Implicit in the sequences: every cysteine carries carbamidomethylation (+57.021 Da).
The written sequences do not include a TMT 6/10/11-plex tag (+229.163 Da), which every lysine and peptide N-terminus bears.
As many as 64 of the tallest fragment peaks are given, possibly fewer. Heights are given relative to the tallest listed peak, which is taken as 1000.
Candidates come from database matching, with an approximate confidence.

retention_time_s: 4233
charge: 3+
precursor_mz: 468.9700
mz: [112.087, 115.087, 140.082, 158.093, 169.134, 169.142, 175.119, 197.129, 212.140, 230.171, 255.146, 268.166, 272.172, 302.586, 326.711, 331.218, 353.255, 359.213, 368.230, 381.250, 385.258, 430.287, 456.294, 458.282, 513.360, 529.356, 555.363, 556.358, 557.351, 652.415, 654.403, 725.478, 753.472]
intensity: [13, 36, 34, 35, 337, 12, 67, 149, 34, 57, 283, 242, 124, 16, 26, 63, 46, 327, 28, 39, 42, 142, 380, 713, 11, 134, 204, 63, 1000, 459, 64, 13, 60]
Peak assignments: y1+ at 175.119, y2+ at 272.172, y3+ at 385.258, y4+ at 456.294, y5+ at 555.363, y6+ at 652.415, y6++ at 326.711, b1+ at 359.213, b2+ at 458.282, b3+ at 557.351, b4+ at 654.403, b5+ at 753.472, y1-NH3+ at 158.093, y2-NH3+ at 255.146, y3-NH3+ at 368.230, a1+ at 331.218, a2+ at 430.287, a3+ at 529.356, a5+ at 725.478, int(VP-CO) at 169.134, int(VP) at 197.129, int(PVA) at 268.166, int(PVAL) at 381.250, R-NH3 immonium at 112.087, intact tag at 230.171
Shortlist:
  EVVPVPVALPR, probability 90%
Elemental formula: C63[13C]4H114N15[15N]O16
Calculated monoisotopic mass: 1403.8703 Da
Cleavages seen: 10 of 10
Protein: Titin (Ttn, A2ASS6)
Position in protein: 10997-11007
Taxon: Mus musculus
Observed mass: 1403.888 Da
Stretches of unproven order: none

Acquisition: The material is from Mus musculus. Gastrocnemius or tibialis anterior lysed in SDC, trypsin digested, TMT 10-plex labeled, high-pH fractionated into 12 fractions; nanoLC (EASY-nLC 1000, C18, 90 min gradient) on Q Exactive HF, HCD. enzyme=trypsin. Source instrument: Q Exactive HF.